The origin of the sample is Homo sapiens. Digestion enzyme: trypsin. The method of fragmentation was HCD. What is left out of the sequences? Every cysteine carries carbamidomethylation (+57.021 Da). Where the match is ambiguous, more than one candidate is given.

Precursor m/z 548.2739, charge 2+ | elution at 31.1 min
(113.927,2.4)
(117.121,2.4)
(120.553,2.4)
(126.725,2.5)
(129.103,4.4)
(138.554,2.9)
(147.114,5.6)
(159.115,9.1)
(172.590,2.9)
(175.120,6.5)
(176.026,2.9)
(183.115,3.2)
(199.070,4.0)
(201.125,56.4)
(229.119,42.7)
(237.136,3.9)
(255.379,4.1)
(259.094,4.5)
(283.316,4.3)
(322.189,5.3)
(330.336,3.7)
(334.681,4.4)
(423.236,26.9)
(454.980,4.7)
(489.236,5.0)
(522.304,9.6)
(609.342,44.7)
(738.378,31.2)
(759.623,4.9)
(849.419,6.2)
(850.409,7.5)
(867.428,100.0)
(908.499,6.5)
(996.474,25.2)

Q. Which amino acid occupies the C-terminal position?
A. Arginine (R)

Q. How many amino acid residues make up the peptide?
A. 9 amino acid residues.

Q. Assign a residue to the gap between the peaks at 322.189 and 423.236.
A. Delta = 101.047; match: threonine (T) (residue mass 101.048).

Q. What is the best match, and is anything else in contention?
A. VQ(+0.98)EESVTFR
Certainty: secure, 99%

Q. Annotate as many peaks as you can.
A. 175.120 [y1], 322.189 [y2], 423.236 [y3], 522.304 [y4], 609.342 [y5], 738.378 [y6], 867.428 [y7], 996.474 [y8], 229.119 [b2], 849.419 [y7-H2O], 850.409 [y7-NH3], 201.125 [a2], 259.094 [internal Q(+0.98)E]